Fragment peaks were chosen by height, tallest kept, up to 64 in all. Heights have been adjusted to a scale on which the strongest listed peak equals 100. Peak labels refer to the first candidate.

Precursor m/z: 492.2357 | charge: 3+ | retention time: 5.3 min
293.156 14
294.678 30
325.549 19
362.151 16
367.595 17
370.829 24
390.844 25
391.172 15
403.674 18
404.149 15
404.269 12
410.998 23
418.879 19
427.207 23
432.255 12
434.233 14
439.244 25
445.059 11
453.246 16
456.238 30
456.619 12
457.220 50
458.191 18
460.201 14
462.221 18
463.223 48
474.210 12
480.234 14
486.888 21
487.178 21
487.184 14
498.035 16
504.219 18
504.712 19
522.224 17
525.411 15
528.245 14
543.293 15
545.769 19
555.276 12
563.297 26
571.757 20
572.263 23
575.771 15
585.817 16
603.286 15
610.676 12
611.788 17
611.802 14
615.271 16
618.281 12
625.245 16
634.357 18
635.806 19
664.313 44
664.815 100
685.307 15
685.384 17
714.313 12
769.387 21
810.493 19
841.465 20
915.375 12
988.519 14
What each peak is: y4 487.18 | y5 615.27 | y8 915.38 | y8(2+) 458.19 | y9(2+) 522.22 | y10(2+) 571.76 | y11(2+) 635.81 | y12(2+) 664.31 | b4 432.26 | b9 988.52 | b10(2+) 563.30 | b5-17 543.29 | y10(2+) M+1 572.26
Hits:
  FGKVQGQDKHEDS	99%
Monoisotopic mass: 1473.6848 Da
Matched intensity: 20%
Bond coverage: 8 of 12
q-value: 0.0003
Protein: Atypical kinase COQ8A, mitochondrial (Coq8a, Q60936)
Taxon: Mus musculus
Residues the ladder does not order: G6-D8, E11-S13

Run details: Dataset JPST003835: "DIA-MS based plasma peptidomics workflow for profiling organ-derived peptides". The analysed material came from Mus musculus. Sample conditions: material: muscle; extract: endogenous peptide extract. Digestion: none; peptides measured without protease treatment. The measurements were made on timsTOF HT.